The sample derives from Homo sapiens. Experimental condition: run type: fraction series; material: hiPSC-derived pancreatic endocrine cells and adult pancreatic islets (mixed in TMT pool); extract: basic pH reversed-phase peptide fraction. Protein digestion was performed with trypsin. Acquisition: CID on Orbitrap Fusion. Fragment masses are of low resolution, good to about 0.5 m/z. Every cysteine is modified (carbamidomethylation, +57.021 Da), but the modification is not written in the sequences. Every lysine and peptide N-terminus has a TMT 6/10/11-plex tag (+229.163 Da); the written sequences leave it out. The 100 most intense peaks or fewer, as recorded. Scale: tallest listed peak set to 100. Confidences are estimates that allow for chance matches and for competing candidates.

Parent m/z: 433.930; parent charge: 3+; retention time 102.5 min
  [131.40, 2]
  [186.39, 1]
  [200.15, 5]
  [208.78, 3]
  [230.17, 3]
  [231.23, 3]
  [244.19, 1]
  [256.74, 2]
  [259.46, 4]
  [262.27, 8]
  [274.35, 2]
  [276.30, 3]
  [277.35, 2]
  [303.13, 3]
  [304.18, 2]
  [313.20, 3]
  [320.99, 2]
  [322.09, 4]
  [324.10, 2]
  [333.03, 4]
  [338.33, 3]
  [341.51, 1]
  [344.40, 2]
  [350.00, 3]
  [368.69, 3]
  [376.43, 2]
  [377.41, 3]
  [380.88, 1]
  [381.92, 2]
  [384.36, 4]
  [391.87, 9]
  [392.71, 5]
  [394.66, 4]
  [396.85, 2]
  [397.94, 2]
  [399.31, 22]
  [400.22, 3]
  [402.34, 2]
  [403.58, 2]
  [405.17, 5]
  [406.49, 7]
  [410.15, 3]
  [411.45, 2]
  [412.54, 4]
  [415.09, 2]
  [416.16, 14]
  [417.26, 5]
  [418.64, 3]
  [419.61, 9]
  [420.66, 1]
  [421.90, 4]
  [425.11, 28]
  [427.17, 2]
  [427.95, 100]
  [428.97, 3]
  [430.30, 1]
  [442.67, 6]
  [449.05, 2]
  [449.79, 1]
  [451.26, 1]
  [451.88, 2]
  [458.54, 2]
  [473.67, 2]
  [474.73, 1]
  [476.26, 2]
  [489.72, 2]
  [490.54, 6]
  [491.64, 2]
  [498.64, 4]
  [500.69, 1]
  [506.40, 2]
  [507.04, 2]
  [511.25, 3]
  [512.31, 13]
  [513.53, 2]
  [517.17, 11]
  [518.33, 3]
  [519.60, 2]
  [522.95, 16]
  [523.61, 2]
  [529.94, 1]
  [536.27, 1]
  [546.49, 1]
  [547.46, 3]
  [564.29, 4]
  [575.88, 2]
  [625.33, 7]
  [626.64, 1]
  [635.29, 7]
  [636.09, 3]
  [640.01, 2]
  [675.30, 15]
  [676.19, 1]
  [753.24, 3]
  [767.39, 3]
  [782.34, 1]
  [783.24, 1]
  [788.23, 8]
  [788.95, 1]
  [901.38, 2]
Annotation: 427.95 -> precursor-H2O+++, 399.31 -> y3+, 675.30 -> b4+, 512.31 -> y4+, 788.23 -> b5+, 262.27 -> y2+, 625.33 -> y5+, 547.46 -> b3+, 377.41 -> y6++, 400.22 -> y3+ isotope, 313.20 -> y5++, 256.74 -> y4++, 676.19 -> b4+ isotope
Possible identities: {"LFGQLLHSR": 0.99}
PTMs: only the fixed ones; Monoisotopic mass: 1298.7662 Da; Matched intensity: 39%; Organism: Homo sapiens; Residues whose order the peaks leave open: L1-G3, S8-R9